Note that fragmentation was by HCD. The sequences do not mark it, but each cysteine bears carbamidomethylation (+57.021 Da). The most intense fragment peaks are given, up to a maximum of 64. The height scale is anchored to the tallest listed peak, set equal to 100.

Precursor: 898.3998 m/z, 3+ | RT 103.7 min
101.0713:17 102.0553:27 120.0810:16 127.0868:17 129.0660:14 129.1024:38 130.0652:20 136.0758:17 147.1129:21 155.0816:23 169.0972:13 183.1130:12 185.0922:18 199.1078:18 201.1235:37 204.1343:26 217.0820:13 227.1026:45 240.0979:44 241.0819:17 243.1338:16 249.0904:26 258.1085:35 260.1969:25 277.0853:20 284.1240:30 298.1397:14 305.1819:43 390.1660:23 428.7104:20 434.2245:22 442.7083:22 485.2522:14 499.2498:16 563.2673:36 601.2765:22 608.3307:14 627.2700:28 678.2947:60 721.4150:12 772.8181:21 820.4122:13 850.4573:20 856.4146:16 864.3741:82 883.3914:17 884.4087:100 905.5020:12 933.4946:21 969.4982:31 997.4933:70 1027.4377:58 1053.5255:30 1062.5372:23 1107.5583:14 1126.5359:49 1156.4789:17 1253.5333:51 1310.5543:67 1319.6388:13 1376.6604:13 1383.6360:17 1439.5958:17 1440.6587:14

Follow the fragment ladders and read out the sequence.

The precursor sits at m/z 898.3998 with charge 3+, so the neutral mass is 2692.178 Da.

y series, C-terminal residue first, counted from water plus a proton (19.018):
y1 147.1129: +128.0951 = K
y2 204.1343: +57.0214 = G
y3 305.1819: +101.0476 = T
y4 434.2245: +129.0426 = E
y5 563.2673: +129.0428 = E
y6 678.2947: +115.0274 = D
y7 864.3741: +186.0794 = W
y8 1027.4377: +163.0636 = Y
y9 1156.4789: +129.0412 = E
y10 1253.5333: +97.0544 = P
y11 1310.5543: +57.0210 = G
y12 1439.5958: +129.0415 = E
From the last y ion up to MH+: 1253.59 = residues left unassigned

Beginning at a proton (1.007), read the b ions from the N-terminus:
b2 277.0853: +276.0780 = maybe E + M(+15.99); order not shown
b 601.2765: +324.1912 = residues left unassigned
b 884.4087: +283.1322 = maybe P + W; order not shown
b 997.4933: +113.0846 = L/I
b 1126.5359: +129.0426 = E
b 1383.6360: +257.1001 = maybe A + W, or C(+57.02) + P, or E + Q; order not shown
b 1440.6587: +57.0227 = G

The complement of y 1439.5958 lies 128.06 from b 1126.5359: Q

Putting the steps together: [276.0780 Da][324.1912 Da][283.1322 Da]LEQEGPEYWDEETGK. This is not a full sequence. Read L as L or I.

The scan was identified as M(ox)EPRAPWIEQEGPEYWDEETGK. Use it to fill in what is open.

M(ox)E accounts for the 276.0780 gap (calc. 276.078).
PRA accounts for the 324.1912 gap (calc. 324.191).
PW accounts for the 283.1322 gap (calc. 283.132).
The peptide's calculated mass is 2692.175 Da.

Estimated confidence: 0.99
Ions assigned: 147.11: y1; 204.13: y2; 305.18: y3; 434.22: y4; 563.27: y5; 678.29: y6; 864.37: y7; 1027.44: y8; 1156.48: y9; 1253.53: y10; 627.27: y10(2+); 1310.55: y11; 1439.60: y12; 277.09: b2; 601.28: b5; 884.41: b7; 442.71: b7(2+); 997.49: b8; 499.25: b8(2+); 1126.54: b9; 1383.64: b11; 1440.66: b12; 129.10: y1-18; 820.41: b7-64; 933.49: b8-64; 1062.54: b9-64; 1319.64: b11-64; 1376.66: b12-64; 249.09: a2; 856.41: a7; 969.50: a8; 127.09: internal-GP-28; 155.08: internal-GP; 169.10: internal-AP; 199.11: internal-EP-28; 227.10: internal-EP; 240.10: internal-EQ-18; 243.13: internal-IE; 258.11: internal-EQ; 284.12: internal-EGP; 390.17: internal-PEY; 608.33: internal-PRAPW; 721.42: internal-PRAPWI; 101.07: imm Q; 102.06: imm E; 136.08: imm Y